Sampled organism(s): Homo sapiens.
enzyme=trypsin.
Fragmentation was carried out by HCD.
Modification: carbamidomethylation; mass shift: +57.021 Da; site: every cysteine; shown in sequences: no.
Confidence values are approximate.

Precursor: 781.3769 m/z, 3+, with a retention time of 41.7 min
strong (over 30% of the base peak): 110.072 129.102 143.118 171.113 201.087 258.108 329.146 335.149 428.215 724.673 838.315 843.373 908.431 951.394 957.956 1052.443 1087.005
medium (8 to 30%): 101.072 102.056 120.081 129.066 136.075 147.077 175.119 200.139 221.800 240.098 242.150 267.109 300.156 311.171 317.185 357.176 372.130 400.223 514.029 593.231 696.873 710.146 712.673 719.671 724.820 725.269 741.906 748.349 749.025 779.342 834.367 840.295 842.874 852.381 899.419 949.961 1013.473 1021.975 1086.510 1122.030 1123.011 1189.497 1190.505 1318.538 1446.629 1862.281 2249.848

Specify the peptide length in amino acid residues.
Peptide length = 19 residues.

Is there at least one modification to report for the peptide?
No, there is none to report.

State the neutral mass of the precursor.
(m/z − 1.00728) × 3 = 2341.109 Da.

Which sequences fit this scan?
VAEQVLQQKEHTINMEECR, probability 0.99

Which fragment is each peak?
101.072 [Q immonium], 102.056 [E immonium], 110.072 [H immonium], 143.118 [a2], 171.113 [b2], 175.119 [y1], 201.087 [internal-AE], 240.098 [internal-EQ-H2O], 242.150 [internal-LQ], 258.108 [internal-EQ], 267.109 [internal-EH], 300.156 [b3], 329.146 [internal-AEQ], 335.149 [y2], 357.176 [internal-EQV], 428.215 [b4], 593.231 [y4], 724.673 [y17³⁺], 748.349 [y18³⁺], 779.342 [y12-NH3²⁺], 838.315 [y6], 842.874 [y13-H2O²⁺], 843.373 [y13-NH3²⁺], 899.419 [y14-H2O²⁺], 908.431 [y14²⁺], 951.394 [y7], 957.956 [y15²⁺], 1013.473 [y16-NH3²⁺], 1021.975 [y16²⁺], 1052.443 [y8], 1086.510 [y17²⁺], 1122.030 [y18²⁺], 1189.497 [y9], 1190.505 [y9 M+1], 1318.538 [y10], 1446.629 [y11]